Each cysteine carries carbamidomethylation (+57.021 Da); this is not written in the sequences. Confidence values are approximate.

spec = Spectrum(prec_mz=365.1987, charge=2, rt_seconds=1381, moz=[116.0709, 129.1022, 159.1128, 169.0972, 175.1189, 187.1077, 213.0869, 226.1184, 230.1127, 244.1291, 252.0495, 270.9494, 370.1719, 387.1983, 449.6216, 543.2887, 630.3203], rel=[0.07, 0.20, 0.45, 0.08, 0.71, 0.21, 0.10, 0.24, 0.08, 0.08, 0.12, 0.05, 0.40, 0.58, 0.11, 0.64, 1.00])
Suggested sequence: VSGVPDR
ID confidence: near certain
Mods: none
Elemental formula: C30H52N10O11
Monoisotopic mass: 728.3817 Da
Share of listed intensity explained: 88%
Bonds covered: 5 of 6
Organism: Equus caballus
Precursor neutral mass: 728.383 Da
Peak identities: 175.1189 = y1 | 387.1983 = y3 | 543.2887 = y5 | 630.3203 = y6 | 187.1077 = b2 | 244.1291 = b3 | 370.1719 = y3-NH3 | 169.0972 = b2-H2O | 226.1184 = b3-H2O | 159.1128 = a2 | 213.0869 = int. PD

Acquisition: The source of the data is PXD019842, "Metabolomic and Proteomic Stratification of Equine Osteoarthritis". Species sampled: Equus caballus. Recorded for this sample: material: synovial fluid; extract: ProteoMiner depleted. The protease used was trypsin. The measurements were made on Q Exactive.